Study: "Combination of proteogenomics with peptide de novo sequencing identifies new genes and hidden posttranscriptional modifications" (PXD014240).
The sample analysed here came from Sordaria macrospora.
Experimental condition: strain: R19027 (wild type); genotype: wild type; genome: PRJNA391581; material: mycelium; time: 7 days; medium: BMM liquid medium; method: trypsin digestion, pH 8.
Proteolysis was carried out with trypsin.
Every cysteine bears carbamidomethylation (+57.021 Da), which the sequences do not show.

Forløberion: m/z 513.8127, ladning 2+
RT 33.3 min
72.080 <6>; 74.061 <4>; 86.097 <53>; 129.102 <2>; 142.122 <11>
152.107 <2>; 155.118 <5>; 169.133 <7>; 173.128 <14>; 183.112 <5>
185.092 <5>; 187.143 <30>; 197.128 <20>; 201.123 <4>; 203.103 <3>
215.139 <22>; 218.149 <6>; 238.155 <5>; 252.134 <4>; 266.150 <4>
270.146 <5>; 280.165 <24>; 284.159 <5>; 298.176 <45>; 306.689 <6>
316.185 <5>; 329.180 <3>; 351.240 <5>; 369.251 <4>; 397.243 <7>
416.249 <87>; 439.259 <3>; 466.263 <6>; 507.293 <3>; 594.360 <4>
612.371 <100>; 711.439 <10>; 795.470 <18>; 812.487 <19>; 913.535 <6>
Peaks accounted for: y2 218.149, y4 416.249, y6 612.371, y6^2+ 306.689, y7 711.439, y8 812.487, y9 913.535, b2 215.139, b3 316.185, y1-H2O 129.102, y2-NH3 201.123, y6-H2O 594.360, b2-H2O 197.128, b3-H2O 298.176, b4-H2O 397.243, a2 187.143, internal TT-H2O 185.092, internal TT 203.103, internal PTA-H2O 252.134, internal PTA 270.146, internal PVPTA 466.263, imm(V) 72.080, imm(T) 74.061, imm(L/I) 86.097
Interpretation: ITTVPVPTAK
Confidence in the match: 99%
Also possible: nothing close
Modified residues: none
Molecular formula: C47H83N11O14
Monoisotopic mass: 1025.6121 Da
Intensity explained: 80%
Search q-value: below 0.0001
Protein: Uncharacterized protein (SMACR_07750, A0A8S8ZPU3)
Position in protein: 104-113
Taxon: Sordaria macrospora
Neutral mass: 1025.611 Da